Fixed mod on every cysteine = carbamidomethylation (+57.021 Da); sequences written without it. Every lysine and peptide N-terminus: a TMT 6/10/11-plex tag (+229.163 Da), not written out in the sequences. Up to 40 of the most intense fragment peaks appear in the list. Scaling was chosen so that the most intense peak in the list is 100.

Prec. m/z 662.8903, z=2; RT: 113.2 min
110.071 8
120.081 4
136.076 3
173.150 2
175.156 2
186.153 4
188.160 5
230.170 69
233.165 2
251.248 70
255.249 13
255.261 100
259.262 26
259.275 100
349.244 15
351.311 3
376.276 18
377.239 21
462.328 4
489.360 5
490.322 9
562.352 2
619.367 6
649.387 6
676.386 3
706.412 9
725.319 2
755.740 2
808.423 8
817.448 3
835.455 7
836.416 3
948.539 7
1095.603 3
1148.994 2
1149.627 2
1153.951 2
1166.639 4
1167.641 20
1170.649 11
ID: FIEGCLK, 0.99
Calculated monoisotopic mass: 1323.7626 Da; Explained intensity: 34%; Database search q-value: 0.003; Taxon: Mytilus galloprovincialis; Order not fixed by the main ion series: none
Marked peaks:
- y1, 376.276
- y2, 489.360
- y3, 649.387
- y4, 706.412
- y5, 835.455
- y6, 948.539
- b1, 377.239
- b2, 490.322
- b3, 619.367
- b4, 676.386
- b5, 836.416
- y5-H2O, 817.448
- a1, 349.244
- a2, 462.328
- a5, 808.423
- imm F, 120.081
- whole tag, 230.170

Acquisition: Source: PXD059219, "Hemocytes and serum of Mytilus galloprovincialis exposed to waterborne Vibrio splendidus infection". Sampled organism(s): Mytilus galloprovincialis. Mediterranean mussels were challenged with waterborne Vibrio splendidus for 24 hours and hemolymph proteomes were compared with unchallenged controls. Hemocytes and serum were analysed separately, each as a TMT 10-plex of 5 control and 5 infected pools, fractionated into 8 high-pH fractions. Experimental condition: run type: fraction series; material: hemocytes; tmt mix: 5 control and 5 Vibrio splendidus infected pools; fraction: high pH fraction 6. Proteins were cut into peptides with trypsin. Acquired on LTQ Orbitrap Elite.